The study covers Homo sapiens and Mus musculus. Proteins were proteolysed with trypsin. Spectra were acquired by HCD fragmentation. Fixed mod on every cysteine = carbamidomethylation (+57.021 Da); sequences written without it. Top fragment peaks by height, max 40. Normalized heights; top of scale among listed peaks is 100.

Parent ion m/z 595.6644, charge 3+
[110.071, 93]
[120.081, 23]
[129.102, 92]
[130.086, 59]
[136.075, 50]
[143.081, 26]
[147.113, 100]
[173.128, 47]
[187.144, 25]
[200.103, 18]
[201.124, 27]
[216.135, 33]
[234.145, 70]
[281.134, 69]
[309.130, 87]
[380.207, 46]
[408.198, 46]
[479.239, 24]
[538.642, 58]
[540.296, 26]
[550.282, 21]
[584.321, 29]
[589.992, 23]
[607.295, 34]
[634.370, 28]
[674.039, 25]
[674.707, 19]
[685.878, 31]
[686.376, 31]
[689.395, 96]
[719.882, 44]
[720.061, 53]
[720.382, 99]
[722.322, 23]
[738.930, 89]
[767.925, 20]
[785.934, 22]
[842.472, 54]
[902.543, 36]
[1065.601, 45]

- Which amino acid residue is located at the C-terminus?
  K = lysine.

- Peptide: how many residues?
  17 residues in total.

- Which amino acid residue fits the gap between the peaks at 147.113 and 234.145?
  Subtraction gives 87.032, which matches the residue mass of serine (S) (87.032).

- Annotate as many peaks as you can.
  147.113 [y1 +K], 234.145 [y2 +S], 902.543 [y8], 1065.601 [y9 +Y], 689.395 [y12^2 +AQI], 738.930 [y13^2 +V], 538.642 [y14^3 +H], 309.130 [b4], 408.198 [b5 +V], 479.239 [b6 +A], 607.295 [b7 +Q], 720.382 [b8 +I], 719.882 [b14^2], 129.102 [y1-18], 130.086 [y1-17], 216.135 [y2-18], 281.134 [a4], 380.207 [a5], 589.992 [p-17^3], 173.128 [internal-SI-28], 200.103 [internal-AQ], 201.124 [internal-SI], 110.071 [imm(H)], 136.075 [imm(Y)]

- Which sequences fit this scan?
  1. GGGHVAQIYAIRQSISK | 99%